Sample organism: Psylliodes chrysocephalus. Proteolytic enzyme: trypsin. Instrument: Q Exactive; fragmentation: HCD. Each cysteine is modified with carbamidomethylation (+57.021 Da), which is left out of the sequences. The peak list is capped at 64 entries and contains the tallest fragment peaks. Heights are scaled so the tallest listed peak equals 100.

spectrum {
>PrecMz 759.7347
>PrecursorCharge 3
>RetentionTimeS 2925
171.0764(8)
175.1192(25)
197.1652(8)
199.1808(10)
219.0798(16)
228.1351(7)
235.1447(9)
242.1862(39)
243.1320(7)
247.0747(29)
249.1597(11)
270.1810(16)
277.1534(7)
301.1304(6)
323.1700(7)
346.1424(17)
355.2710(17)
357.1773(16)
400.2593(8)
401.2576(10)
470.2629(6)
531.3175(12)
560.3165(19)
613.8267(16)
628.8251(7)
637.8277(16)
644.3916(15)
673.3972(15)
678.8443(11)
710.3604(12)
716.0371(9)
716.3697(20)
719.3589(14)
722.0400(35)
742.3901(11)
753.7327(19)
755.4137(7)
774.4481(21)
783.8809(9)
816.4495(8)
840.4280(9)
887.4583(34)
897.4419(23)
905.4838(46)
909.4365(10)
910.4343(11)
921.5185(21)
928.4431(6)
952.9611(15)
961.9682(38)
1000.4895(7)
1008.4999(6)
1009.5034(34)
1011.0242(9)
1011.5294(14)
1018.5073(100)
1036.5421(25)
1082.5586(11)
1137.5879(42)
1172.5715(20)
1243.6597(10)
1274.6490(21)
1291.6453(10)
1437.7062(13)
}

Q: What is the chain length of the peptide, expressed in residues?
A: Residues: 19.

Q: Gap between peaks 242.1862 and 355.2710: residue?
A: Difference 113.0848, in line with leucine or isoleucine (L/I) (residue mass 113.0841).

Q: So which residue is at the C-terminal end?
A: The residue is arginine (R).

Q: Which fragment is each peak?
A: 175.1192: y1 +R, 560.3165: y5, 673.3972: y6 +L, 774.4481: y7 +T, 921.5185: y8 +F, 1036.5421: y9 +D, 1137.5879: y10 +T, 1274.6490: y11 +H, 637.8277: y11 2+, 1437.7062: y12 +Y, 719.3589: y12 2+, 783.8809: y13 2+ +E, 840.4280: y14 2+ +L, 897.4419: y15 2+ +N, 961.9682: y16 2+ +E, 1018.5073: y17 2+ +I, 1082.5586: y18 2+ +K, 722.0400: y18 3+, 242.1862: b2 +IK, 355.2710: b3 +I, 678.8443: b11 2+, 628.8251: y11-H2O 2+, 710.3604: y12-H2O 2+, 952.9611: y16-H2O 2+, 1009.5034: y17-H2O 2+, 753.7327: prec-H2O 3+, 228.1351: internal-NL, 243.1320: internal-IE, 301.1304: internal-YH, 357.1773: internal-IEN, 470.2629: internal-IENL

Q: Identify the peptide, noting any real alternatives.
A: IKIENLEYHTDFTLTNAVR, 99%